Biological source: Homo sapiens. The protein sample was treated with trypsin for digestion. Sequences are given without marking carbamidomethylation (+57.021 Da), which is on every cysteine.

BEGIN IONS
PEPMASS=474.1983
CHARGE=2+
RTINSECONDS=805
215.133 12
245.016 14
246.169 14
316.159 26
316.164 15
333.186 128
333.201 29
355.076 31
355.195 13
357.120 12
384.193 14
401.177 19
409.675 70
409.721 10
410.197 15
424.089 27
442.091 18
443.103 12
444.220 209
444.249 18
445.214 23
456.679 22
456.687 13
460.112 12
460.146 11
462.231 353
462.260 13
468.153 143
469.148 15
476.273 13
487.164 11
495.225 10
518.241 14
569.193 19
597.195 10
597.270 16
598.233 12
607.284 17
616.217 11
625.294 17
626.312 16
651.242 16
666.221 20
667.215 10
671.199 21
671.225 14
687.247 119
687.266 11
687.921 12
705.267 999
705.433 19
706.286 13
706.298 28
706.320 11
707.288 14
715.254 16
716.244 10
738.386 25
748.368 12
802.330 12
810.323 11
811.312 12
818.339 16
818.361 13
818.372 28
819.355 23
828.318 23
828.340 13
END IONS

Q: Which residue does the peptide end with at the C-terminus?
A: R (arginine).

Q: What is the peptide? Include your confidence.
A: {"ELY[Phospho]ESAR": "98%"}

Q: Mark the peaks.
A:
  705.267 y5+
  462.231 y4+
  444.220 y4-H2O+
  468.153 b3-H2O+
  333.186 y3+
  687.247 y5-H2O+
  409.675 y6++
  818.339 y6+
  316.164 y3-NH3+
  460.112 Y[Phospho]ES internal
  357.120 LY[Phospho] internal
  597.195 b4-H2O+

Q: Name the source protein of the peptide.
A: Dual specificity protein phosphatase 9 (DUSP9, Q99956), residues 31 to 37.

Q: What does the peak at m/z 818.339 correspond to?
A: mz=818.339; ion=y6+; description=the last 6 residues (LYESAR), charge 1+

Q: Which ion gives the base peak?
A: The peak at m/z 705.267 is the ion y5+, which here means the last 5 residues (YESAR), charge 1+.